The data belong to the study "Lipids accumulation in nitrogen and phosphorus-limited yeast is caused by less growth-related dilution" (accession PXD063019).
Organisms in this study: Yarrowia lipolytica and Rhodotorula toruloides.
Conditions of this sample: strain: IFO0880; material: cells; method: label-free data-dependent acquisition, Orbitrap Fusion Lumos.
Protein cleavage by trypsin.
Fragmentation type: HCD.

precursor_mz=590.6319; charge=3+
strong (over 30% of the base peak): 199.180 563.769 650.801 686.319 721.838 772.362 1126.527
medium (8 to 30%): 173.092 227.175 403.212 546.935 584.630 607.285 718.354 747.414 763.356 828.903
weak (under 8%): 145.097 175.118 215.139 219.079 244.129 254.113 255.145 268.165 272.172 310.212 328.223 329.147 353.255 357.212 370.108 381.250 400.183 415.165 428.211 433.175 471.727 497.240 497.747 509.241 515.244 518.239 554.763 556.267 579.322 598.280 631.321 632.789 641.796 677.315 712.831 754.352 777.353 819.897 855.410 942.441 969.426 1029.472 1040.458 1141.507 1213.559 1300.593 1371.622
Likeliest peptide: ILTAASSPSSHSIDMPR (confident, 99%)
Modifications: none
Monoisotopic mass: 1768.8778 Da
Backbone bonds with an ion: 16 of 16
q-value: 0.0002
Order not shown by the fragments: none
Matched peaks:
| m/z | ion |
|---|---|
| 772.362 | y15²⁺ |
| 686.319 | y13²⁺ |
| 199.180 | a2 |
| 721.838 | y14²⁺ |
| 650.801 | y12²⁺ |
| 563.769 | y10²⁺ |
| 1126.527 | y10 |
| 227.175 | b2 |
| 403.212 | y3 |
| 607.285 | y11²⁺ |
| 584.630 | precursor-H2O³⁺ |
| 828.903 | y16²⁺ |
| 718.354 | y6 |
| 763.356 | y15-H2O²⁺ |
| 173.092 | internal TA |
| 145.097 | internal TA-CO |
| 855.410 | y7 |
| 328.223 | b3 |
| 1300.593 | y12 |
| 677.315 | y13-H2O²⁺ |
| 1029.472 | y9 |
| 1213.559 | y11 |
| 272.172 | y2 |
| 244.129 | internal TAA |
| 310.212 | b3-H2O |
| 631.321 | y5 |
| 942.441 | y8 |
| 518.239 | y4 |
| 641.796 | y12-H2O²⁺ |
| 819.897 | y16-H2O²⁺ |
| 712.831 | y14-H2O²⁺ |
| 381.250 | b4-H2O |
| 357.212 | internal LTAA |
| 598.280 | y11-H2O²⁺ |
| 515.244 | y9²⁺ |
| 428.211 | y7²⁺ |
| 175.118 | y1 |
| 215.139 | internal LT |
| 1371.622 | y13 |
| 554.763 | y10-H2O²⁺ |
| 255.145 | y2-NH3 |
| 471.727 | y8²⁺ |